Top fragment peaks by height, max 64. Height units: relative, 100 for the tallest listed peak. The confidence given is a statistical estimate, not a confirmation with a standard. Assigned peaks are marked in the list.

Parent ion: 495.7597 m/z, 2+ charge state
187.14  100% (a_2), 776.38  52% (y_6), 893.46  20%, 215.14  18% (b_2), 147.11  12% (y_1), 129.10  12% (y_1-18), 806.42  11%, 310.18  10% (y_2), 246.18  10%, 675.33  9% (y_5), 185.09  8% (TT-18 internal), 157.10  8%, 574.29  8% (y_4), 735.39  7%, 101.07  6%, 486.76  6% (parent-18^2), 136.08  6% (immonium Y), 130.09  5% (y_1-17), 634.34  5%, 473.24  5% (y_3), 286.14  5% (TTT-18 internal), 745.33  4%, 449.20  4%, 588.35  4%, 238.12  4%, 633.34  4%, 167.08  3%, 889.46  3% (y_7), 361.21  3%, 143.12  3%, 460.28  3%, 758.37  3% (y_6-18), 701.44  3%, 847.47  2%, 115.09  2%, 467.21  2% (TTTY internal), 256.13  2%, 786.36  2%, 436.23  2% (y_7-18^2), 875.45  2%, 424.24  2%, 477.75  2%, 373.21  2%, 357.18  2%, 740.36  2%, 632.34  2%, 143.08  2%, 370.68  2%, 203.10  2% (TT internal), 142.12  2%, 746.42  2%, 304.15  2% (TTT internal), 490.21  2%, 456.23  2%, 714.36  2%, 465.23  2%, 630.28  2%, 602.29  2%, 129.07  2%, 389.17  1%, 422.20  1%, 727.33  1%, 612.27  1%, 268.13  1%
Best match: TLTTTYYK 0.99
Modified residues: none
Chemical formula: C46H71N9O15
Calculated mass: 989.5070 Da
Intensity explained: 64%
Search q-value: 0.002
Precursor neutral mass: 989.505 Da

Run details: The protease used was trypsin. Acquisition: HCD on Orbitrap Exploris 480.